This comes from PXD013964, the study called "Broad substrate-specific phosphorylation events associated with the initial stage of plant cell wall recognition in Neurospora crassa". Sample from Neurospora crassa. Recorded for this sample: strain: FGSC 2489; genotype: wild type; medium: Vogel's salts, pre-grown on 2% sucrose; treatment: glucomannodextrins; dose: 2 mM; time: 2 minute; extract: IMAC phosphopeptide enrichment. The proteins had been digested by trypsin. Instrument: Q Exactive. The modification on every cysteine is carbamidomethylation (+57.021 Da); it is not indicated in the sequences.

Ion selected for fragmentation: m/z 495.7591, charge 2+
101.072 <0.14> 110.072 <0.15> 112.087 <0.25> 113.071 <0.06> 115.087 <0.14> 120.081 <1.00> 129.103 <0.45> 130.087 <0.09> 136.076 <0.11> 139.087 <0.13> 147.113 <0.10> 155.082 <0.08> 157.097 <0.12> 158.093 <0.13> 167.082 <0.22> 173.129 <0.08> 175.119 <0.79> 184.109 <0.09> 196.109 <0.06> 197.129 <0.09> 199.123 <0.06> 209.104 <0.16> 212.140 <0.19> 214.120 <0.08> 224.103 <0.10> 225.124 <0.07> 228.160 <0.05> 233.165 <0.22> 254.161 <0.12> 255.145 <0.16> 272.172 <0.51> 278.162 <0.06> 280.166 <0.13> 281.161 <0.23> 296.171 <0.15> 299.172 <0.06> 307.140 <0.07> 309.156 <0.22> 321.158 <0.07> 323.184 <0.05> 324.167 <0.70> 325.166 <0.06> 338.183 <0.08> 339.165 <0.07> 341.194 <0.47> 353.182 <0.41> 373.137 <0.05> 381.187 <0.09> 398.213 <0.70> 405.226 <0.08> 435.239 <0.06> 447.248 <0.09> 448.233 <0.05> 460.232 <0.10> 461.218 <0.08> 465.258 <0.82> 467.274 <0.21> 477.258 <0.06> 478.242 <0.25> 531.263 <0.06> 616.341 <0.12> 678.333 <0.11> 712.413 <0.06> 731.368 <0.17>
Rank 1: GVGVFGNNAR [firm, 99%]
Modifications: none; Elemental formula: C42H67N15O13; Theoretical neutral mass: 989.5043 Da; Explained intensity: 27%; Cleavages seen: 5 of 9; Taxon: Neurospora crassa; Measured neutral mass: 989.504 Da; Stretches of unproven order: G1-V2, G6-A9
Explained peaks: 112.087: immonium R-NH3, 120.081: immonium F, 129.103: a2, 139.087: b2-H2O, 157.097: b2, 158.093: y1-NH3, 175.119: y1, 196.109: b3-H2O, 214.120: b3, 531.263: y5, 678.333: y6